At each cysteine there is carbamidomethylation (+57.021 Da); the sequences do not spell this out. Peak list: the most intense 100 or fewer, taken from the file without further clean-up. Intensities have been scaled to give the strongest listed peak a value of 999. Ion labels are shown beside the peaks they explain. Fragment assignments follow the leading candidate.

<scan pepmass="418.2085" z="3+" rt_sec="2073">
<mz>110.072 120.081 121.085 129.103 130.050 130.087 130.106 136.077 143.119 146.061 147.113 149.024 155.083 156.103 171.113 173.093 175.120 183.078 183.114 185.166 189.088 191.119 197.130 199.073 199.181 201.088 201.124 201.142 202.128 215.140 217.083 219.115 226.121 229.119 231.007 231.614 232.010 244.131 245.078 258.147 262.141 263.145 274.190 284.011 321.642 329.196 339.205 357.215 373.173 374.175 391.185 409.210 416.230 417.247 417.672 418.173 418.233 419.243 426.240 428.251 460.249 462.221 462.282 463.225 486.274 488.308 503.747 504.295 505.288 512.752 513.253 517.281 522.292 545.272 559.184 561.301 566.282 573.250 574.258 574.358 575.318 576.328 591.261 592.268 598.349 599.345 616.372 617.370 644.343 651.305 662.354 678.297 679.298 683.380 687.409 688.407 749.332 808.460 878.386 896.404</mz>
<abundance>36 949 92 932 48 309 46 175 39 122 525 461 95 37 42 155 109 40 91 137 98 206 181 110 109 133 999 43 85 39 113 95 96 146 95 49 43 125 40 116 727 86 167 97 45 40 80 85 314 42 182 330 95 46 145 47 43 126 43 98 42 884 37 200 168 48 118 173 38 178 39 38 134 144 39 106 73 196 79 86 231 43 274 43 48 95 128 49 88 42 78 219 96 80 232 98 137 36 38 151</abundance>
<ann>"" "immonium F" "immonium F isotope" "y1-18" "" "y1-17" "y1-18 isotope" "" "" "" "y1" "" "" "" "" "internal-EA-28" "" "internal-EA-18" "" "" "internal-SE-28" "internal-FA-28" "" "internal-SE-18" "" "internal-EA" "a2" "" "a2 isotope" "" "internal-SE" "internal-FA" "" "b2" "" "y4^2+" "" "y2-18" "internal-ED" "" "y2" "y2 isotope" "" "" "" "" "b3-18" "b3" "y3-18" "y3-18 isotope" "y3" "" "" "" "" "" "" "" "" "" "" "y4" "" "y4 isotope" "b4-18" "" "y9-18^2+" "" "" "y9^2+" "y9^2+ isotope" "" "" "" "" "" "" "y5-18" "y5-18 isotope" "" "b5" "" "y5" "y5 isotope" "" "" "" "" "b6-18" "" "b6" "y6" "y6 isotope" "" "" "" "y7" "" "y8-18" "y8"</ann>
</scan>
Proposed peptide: EVKFASEAEDK (high)
Formula: C54H85N13O21; Calculated mass: 1251.5983 Da; Precursor mass error: +4.3 ppm; Intensity explained: 66%; Cleavages seen: 9 of 10; Protein's organism: Homo sapiens; Order not fixed by the main ion series: E1-V2

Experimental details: Source species: Homo sapiens. Fragmentation mode: HCD.